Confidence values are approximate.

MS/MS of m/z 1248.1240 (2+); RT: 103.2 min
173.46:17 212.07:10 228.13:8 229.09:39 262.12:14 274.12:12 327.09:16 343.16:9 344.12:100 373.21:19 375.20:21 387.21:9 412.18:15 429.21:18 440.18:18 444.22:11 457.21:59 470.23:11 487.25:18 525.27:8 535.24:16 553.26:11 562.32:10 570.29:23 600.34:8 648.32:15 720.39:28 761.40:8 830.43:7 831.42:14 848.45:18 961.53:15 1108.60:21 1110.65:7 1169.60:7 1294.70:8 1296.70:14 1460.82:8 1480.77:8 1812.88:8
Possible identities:
1. NNDIIIATC(cam)GESVFIQGTTNSIK: 99%
Elemental formula: C106H175N29O38S
Error: -1.6 ppm
Intensity explained: 64%
Backbone bonds with an ion: 12 of 22
Protein: Pyruvate kinase (pyk, D5RFQ4)
Taxon: Fusobacterium nucleatum
Measured neutral mass: 2494.233 Da
Order taken from the database: A7-C9, G10-E11, S12-V13, G17-T18, T19-K23
Identified fragments:
- 212.07: b2-NH3
- 229.09: b2
- 327.09: b3-NH3
- 343.16: internal-NDI
- 344.12: b3
- 429.21: a4
- 440.18: b4-NH3
- 457.21: b4
- 553.26: b5-NH3
- 562.32: y5
- 570.29: b5
- 720.39: y7
- 830.43: y8-H2O
- 831.42: y8-NH3
- 848.45: y8
- 961.53: y9
- 1108.60: y10
- 1294.70: y12
- 1480.77: y14
- 1812.88: y17

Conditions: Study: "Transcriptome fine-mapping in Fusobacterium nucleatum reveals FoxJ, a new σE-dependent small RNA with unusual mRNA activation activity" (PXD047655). The biological source of the sample is Fusobacterium nucleatum subsp. nucleatum ATCC 23726. Experimental condition: strain: ATCC 23726; material: cells; genome: NZ_CP028109.1. Proteins were digested with trypsin. Peptides were fragmented with HCD and the spectra were recorded on Orbitrap Fusion.